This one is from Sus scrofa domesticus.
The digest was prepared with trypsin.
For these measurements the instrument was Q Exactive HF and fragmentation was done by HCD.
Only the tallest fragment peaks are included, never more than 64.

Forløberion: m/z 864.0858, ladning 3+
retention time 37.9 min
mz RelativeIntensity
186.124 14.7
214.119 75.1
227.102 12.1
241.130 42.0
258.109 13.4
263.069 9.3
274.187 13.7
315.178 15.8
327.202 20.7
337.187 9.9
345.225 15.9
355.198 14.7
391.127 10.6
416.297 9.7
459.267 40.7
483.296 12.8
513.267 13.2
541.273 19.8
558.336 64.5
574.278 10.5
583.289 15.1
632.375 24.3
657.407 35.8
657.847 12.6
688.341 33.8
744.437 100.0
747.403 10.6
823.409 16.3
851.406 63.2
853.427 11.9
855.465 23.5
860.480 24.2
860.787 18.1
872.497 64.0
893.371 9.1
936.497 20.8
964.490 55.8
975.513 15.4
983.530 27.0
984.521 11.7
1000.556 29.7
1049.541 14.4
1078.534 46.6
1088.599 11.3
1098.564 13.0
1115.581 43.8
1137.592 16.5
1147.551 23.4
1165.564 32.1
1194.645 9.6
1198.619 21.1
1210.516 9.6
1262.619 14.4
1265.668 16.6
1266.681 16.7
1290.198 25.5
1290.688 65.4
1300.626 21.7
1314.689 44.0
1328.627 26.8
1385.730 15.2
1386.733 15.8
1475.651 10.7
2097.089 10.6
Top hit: (+57.02)-TRPEFYLNSYM(+15.99)DQQSVVNAVR [about even]
Peak labels: 186.124 -> int(VN-CO), 214.119 -> int(VN), 227.102 -> int(PE), 263.069 -> int(M(+15.99)D), 274.187 -> y2, 315.178 -> b2, 345.225 -> y3, 391.127 -> int(M(+15.99)DQ), 459.267 -> y4, 541.273 -> b4, 558.336 -> y5, 574.278 -> b9-H2O^2, 583.289 -> b9^2, 657.407 -> y6, 688.341 -> b5, 744.437 -> y7, 823.409 -> a6, 851.406 -> b6, 855.465 -> y8-NH3, 872.497 -> y8, 936.497 -> a7, 964.490 -> b7, 983.530 -> y9-NH3, 1000.556 -> y9, 1078.534 -> b8, 1098.564 -> y10-NH3, 1115.581 -> y10, 1147.551 -> b9-H2O, 1165.564 -> b9, 1198.619 -> y11-CH4SO, 1262.619 -> y11, 1300.626 -> a10, 1328.627 -> b10, 1475.651 -> b11